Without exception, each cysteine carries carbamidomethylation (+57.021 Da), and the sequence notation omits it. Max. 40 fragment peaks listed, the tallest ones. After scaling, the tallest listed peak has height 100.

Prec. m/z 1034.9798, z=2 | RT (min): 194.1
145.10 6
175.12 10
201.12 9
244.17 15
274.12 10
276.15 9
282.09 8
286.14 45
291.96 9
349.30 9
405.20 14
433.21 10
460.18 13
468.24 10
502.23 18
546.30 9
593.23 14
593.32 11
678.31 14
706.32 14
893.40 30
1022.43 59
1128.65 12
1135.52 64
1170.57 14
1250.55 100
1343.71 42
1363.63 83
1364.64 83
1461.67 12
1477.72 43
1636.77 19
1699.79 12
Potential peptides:
1. ADVFCILDIETNCLEEK - 0.99
PTMs: only the fixed ones
Formula: C88H141N21O32S2
Intensity explained: 71%
Taxon: Homo sapiens
Observed mass: 2067.945 Da
Stretches of unproven order: A1-V3, T11-N12, C13-L14, E16-K17
Annotation: 274.12 (int. CI), 276.15 (y_2), 286.14 (b_3), 405.20 (y_3), 433.21 (b_4), 502.23 (int. CILD), 593.23 (b_5), 678.31 (y_5), 706.32 (b_6), 893.40 (y_7), 1022.43 (y_8), 1135.52 (y_9), 1250.55 (y_10), 1363.63 (y_11), 1364.64 (y_11 M+1), 1636.77 (y_13)

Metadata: Sampled organism(s): Homo sapiens. Sample details: strain: K562; treatment: none (nuclear proteome); extract: nuclear extract, FASP digest; method: label-free, SAX fractionation; fraction: SAX pH 3. Which fragmentation method? HCD.